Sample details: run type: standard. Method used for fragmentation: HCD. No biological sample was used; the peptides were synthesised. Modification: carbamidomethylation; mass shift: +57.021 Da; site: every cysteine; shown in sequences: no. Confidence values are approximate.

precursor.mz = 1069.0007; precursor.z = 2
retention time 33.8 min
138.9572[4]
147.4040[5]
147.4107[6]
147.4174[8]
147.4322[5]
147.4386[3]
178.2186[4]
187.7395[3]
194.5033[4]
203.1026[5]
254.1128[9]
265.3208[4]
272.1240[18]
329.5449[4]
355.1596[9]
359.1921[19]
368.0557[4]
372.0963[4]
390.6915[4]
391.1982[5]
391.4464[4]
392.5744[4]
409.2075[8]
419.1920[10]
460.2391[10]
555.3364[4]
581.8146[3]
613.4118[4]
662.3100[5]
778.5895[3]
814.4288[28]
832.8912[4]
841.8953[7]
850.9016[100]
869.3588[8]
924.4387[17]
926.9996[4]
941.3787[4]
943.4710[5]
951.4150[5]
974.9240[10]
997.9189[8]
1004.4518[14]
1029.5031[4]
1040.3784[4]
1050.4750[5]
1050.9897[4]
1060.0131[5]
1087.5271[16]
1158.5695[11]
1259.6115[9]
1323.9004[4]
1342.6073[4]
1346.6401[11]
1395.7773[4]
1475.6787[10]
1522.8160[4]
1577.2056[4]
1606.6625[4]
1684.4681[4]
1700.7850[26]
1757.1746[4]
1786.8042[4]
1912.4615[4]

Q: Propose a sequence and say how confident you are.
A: TTSFPGAESTAGSEPGSLTPDK - 0.99

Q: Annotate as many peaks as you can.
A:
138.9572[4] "unassigned"
147.4040[5] "unassigned"
147.4107[6] "unassigned"
147.4174[8] "unassigned"
147.4322[5] "unassigned"
147.4386[3] "unassigned"
178.2186[4] "unassigned"
187.7395[3] "unassigned"
194.5033[4] "unassigned"
203.1026[5] "b2"
254.1128[9] "unassigned"
265.3208[4] "unassigned"
272.1240[18] "b3-H2O"
329.5449[4] "unassigned"
355.1596[9] "int PGAE"
359.1921[19] "y3"
368.0557[4] "unassigned"
372.0963[4] "unassigned"
390.6915[4] "unassigned"
391.1982[5] "unassigned"
391.4464[4] "unassigned"
392.5744[4] "unassigned"
409.2075[8] "unassigned"
419.1920[10] "b4-H2O"
460.2391[10] "y4"
555.3364[4] "unassigned"
581.8146[3] "unassigned"
613.4118[4] "unassigned"
662.3100[5] "b7"
778.5895[3] "unassigned"
814.4288[28] "y8"
832.8912[4] "unassigned"
841.8953[7] "y18-H2O²⁺"
850.9016[100] "y18²⁺"
869.3588[8] "unassigned"
924.4387[17] "y19²⁺"
926.9996[4] "unassigned"
941.3787[4] "unassigned"
943.4710[5] "y9"
951.4150[5] "unassigned"
974.9240[10] "unassigned"
997.9189[8] "unassigned"
1004.4518[14] "unassigned"
1029.5031[4] "unassigned"
1040.3784[4] "unassigned"
1050.4750[5] "b11"
1050.9897[4] "unassigned"
1060.0131[5] "unassigned"
1087.5271[16] "y11"
1158.5695[11] "y12"
1259.6115[9] "y13"
1323.9004[4] "unassigned"
1342.6073[4] "unassigned"
1346.6401[11] "y14"
1395.7773[4] "unassigned"
1475.6787[10] "y15"
1522.8160[4] "unassigned"
1577.2056[4] "unassigned"
1606.6625[4] "unassigned"
1684.4681[4] "unassigned"
1700.7850[26] "y18"
1757.1746[4] "unassigned"
1786.8042[4] "unassigned"
1912.4615[4] "unassigned"

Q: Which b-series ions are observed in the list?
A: b2, b7 and b11.

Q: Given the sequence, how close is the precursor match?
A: The computed m/z is 1069.0002; the error is therefore +0.5 ppm.